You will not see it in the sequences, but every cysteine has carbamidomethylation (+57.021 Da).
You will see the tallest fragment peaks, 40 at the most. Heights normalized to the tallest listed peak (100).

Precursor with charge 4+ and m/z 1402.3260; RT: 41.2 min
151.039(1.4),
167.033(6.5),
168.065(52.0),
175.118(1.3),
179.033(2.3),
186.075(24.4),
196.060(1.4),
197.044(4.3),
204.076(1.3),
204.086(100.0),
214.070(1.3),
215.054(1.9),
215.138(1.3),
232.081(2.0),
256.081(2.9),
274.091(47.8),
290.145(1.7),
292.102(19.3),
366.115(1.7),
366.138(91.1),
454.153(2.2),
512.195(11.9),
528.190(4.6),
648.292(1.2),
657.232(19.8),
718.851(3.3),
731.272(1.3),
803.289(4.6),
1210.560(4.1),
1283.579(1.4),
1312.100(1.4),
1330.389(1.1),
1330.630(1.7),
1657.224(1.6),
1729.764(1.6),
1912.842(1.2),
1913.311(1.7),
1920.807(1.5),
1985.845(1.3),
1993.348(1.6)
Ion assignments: -
Ranking: no reliable match

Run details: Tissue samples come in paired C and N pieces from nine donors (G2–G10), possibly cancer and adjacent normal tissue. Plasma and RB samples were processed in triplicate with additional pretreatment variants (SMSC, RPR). The digesting enzyme was trypsin. The experiment used HCD for fragmentation.